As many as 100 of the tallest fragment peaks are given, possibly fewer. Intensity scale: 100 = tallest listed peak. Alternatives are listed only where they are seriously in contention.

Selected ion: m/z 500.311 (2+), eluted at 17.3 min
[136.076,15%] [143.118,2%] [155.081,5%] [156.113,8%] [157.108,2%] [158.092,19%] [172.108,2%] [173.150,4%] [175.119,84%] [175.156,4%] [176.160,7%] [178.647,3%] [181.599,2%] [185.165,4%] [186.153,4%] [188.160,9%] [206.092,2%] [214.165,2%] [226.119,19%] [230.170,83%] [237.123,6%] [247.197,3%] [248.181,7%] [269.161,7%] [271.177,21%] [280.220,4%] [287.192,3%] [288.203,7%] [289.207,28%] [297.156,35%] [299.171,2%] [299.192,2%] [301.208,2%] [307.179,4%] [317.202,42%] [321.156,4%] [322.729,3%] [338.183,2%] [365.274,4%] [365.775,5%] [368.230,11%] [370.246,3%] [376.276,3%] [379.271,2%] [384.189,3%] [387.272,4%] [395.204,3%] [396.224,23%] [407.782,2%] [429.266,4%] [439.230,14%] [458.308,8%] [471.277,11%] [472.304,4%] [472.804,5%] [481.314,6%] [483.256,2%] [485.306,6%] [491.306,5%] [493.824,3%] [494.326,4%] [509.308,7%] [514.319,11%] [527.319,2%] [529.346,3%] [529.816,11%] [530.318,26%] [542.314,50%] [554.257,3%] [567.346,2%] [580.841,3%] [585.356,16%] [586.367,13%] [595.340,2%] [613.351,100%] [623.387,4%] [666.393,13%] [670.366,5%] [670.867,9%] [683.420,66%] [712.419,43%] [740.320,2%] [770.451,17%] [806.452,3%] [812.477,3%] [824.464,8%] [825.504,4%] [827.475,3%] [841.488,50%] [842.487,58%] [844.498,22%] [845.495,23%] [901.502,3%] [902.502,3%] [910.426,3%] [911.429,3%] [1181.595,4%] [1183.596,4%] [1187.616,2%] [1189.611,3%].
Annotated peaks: [(175.119, "y1 +R"), (288.203, "y2 +L"), (387.272, "y3 +V"), (458.308, "y4 +A"), (529.346, "y5 +A"), (586.367, "y6 +G"), (683.420, "y7 +P"), (317.202, "b1 +[TMT6plex]-S"), (471.277, "b3 +PG"), (542.314, "b4 +A"), (613.351, "b5 +A"), (712.419, "b6 +V"), (825.504, "b7 +L"), (157.108, "y1-H2O"), (158.092, "y1-NH3"), (271.177, "y2-NH3"), (370.246, "y3-NH3"), (666.393, "y7-NH3"), (595.340, "b5-H2O"), (289.207, "a1"), (514.319, "a4"), (585.356, "a5"), (491.306, "p-H2O++"), (155.081, "int PG"), (226.119, "int PGA"), (297.156, "int PGAA"), (299.171, "int GAAV"), (396.224, "int PGAAV"), (509.308, "int PGAAVL"), (230.170, "tag ion")]
Top hit: [TMT6plex]-SPGAAVLR [near certain]
Formula: C41[13C]4H79N12[15N]O12; Share of listed intensity explained: 61%; Source protein: Alpha-methylacyl-CoA racemase (Amacr, P70473); Taxon: Rattus norvegicus; Neutral mass: 998.607 Da; Order not shown by the fragments: none
Further peaks fit a co-eluting peptide: [TMT6plex]-K[TMT6plex]GLGEDTYR, 3+, precursor 499.62. Ions: y2 338.183, y3 439.230, y4 554.257, y6 740.320, y8 910.426

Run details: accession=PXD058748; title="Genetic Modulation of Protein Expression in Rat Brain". The material is from Rattus norvegicus. Sample details: material: whole brain. The digest was prepared with trypsin. Run on Orbitrap Fusion, fragmented with HCD.